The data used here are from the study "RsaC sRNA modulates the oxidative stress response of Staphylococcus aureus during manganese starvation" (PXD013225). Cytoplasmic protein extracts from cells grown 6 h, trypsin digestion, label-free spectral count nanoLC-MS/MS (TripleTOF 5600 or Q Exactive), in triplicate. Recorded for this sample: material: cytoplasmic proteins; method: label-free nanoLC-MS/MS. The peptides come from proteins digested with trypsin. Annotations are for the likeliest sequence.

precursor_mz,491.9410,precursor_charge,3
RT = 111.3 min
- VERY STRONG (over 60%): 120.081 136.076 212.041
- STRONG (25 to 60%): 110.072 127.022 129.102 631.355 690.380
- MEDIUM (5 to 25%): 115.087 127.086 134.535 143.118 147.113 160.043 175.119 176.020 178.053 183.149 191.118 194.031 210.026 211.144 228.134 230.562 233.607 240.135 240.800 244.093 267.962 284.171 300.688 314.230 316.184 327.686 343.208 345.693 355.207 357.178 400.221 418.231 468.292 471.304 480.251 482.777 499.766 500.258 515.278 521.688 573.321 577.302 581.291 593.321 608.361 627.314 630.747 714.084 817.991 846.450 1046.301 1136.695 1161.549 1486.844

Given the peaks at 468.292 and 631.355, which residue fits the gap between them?
Gap: 163.063 | Match: tyrosine (Y) | Residue mass: 163.063

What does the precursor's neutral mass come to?
Applying (m/z − 1.00728) × 3 yields 1472.801 Da.

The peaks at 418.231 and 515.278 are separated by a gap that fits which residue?
Spacing 97.047 -> proline (P), residue mass 97.053.

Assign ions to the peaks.
147.113 is y1+ +K; 284.171 is y2+ +H; 355.207 is y3+ +A; 468.292 is y4+ +L; 631.355 is y5+ +Y; 316.184 is y5++; 846.450 is y7+ +SQ; 418.231 is b4+; 515.278 is b5+ +P; 129.102 is y1-H2O+; 400.221 is b4-H2O+; 110.072 is immonium H; 136.076 is immonium Y

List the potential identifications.
TSKTPLSQYLAHK [confident]

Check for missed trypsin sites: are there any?
1 missed: after K3.

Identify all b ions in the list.
b4 and b5.

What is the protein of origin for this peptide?
Putative pyruvate, phosphate dikinase regulatory protein (O05337), residues 155 to 167; number of other genes with the same peptide: 2.

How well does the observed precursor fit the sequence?
From the calculated m/z, 491.9402, an error of +1.7 ppm follows.